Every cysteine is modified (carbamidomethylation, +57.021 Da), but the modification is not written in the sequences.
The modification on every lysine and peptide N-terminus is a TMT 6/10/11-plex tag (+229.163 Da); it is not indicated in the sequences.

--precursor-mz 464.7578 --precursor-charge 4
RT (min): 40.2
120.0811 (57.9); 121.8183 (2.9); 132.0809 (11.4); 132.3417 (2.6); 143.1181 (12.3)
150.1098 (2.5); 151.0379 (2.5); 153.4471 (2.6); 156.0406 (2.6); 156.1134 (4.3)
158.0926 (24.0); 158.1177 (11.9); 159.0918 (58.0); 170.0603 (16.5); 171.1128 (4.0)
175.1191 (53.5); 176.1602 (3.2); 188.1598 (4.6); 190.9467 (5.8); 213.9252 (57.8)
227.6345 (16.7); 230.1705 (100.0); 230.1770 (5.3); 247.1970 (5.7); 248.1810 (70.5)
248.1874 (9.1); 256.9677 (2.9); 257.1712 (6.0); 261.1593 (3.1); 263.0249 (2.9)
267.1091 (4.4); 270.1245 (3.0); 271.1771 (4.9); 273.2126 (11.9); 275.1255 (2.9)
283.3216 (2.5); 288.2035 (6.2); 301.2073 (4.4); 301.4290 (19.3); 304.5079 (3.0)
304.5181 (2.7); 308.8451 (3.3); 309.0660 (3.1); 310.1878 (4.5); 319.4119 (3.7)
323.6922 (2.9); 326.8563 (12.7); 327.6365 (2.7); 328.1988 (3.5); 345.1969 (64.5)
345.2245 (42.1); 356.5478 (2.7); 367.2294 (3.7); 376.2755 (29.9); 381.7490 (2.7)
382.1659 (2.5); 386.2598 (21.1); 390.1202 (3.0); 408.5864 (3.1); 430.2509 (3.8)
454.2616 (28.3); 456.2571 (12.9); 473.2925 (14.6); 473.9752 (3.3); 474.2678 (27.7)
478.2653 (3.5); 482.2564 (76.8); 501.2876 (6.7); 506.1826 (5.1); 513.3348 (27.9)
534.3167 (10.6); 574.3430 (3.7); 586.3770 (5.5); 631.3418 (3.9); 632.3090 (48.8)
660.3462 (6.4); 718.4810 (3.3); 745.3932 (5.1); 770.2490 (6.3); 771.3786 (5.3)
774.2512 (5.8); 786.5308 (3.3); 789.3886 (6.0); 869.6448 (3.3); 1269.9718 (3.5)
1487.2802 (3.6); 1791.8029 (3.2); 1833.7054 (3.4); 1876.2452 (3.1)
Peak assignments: 175.1191 [y1] | 288.2035 [y2] | 345.2245 [y3] | 474.2678 [y4] | 660.3462 [y5] | 789.3886 [y6] | 631.3418 [y8(2+)] | 345.1969 [b1] | 482.2564 [b2] | 534.3167 [b5(2+)] | 356.5478 [b5(3+)] | 158.0926 [y1-17] | 271.1771 [y2-17] | 328.1988 [y3-17] | 456.2571 [y4-18] | 771.3786 [y6-18] | 454.2616 [a2] | 586.3770 [int IKD] | 159.0918 [imm. W] | 230.1705 [whole tag]
Proposed peptides:
1. DHIKDEWEGLR | 99%
Mods: only the fixed ones
Formula: C77[13C]8H132N20[15N]2O24
Precursor mass error: +1.5 ppm
Share of listed intensity explained: 46%
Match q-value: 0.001
From protein: RNA helicase aquarius (Aqr, Q8CFQ3)
Protein positions: 547-557
Precursor neutral mass: 1855.002 Da
Residues whose order the peaks leave open: K4-D5

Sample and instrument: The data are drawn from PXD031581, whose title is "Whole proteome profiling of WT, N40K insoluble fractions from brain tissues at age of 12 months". The sample analysed here came from Mus musculus. Recorded for this sample: run type: fraction series; material: hippocampus; time: 12 months of age; extract: RIPA-insoluble fraction (8 M urea, 2% SDS); tmt mix: wild type and N40K transgenic; fraction: 36. Digestion enzyme: trypsin. Instrument: Q Exactive HF, HCD.